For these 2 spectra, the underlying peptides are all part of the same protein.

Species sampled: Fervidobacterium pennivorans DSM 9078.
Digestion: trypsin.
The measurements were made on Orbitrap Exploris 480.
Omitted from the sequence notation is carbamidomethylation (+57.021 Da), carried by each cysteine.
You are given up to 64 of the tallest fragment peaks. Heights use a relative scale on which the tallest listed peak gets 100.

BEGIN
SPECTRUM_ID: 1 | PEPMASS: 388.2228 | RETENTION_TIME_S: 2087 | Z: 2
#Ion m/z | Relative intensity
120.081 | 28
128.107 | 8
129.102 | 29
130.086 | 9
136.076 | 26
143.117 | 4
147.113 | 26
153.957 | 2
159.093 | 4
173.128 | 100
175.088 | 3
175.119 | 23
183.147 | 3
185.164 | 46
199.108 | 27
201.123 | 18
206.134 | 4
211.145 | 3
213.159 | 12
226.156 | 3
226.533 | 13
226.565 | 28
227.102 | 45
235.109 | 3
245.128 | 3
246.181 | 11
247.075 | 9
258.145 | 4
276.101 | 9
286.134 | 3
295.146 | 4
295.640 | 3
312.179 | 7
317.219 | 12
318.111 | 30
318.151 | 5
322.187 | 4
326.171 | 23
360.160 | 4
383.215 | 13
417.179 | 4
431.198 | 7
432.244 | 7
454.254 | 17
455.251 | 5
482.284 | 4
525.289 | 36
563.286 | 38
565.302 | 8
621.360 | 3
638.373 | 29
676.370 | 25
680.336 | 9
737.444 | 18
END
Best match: VLMDAVK, probability 99%
Labelled peaks: a2 = 185.16 | y5 = 563.29 | internal-MDA = 318.11 | y1-H2O = 129.10 | y1 = 147.11 | y6 = 676.37 | b2 = 213.16 | y3 = 317.22 | y2 = 246.18 | y1-NH3 = 130.09 | y4 = 432.24 | internal-LMDA = 431.20 | internal-LMD = 360.16 | internal-MDAV = 417.18

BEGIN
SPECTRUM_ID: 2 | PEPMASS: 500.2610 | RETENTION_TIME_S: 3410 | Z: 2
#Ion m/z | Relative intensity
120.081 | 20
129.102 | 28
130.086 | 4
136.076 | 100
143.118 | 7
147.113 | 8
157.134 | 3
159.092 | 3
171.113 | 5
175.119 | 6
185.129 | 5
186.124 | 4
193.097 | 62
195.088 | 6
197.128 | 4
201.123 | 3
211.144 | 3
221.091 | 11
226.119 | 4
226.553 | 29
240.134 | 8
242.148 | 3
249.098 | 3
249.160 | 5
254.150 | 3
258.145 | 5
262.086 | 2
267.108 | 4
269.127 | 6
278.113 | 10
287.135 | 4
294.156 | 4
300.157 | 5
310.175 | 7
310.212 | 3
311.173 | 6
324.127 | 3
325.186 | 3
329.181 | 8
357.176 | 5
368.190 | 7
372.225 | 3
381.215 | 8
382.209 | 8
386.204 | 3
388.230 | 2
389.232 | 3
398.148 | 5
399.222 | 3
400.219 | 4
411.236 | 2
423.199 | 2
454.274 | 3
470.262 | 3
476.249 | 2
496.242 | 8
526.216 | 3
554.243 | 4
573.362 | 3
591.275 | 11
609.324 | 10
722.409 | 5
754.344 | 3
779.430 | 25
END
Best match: GYGLIDAYK, probability 99%
Labelled peaks: Imm-Y = 136.08 | a2 = 193.10 | y1-H2O = 129.10 | y7 = 779.43 | b2 = 221.09 | b3 = 278.11 | y5 = 609.32 | y1 = 147.11 | y4 = 496.24 | y3 = 381.22 | y2 = 310.18 | internal-GL-CO = 143.12 | internal-GL = 171.11 | internal-IDA = 300.16 | y6 = 722.41 | y1-NH3 = 130.09 | internal-GLID = 399.22

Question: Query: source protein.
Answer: Subtilisin-like serine protease (Ferpe_1165, H9UCM0).

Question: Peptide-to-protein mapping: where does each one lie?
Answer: VLMDAVK (263-269), GYGLIDAYK (427-435).

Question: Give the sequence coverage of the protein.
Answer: 16 of 439 amino acid residues (4%).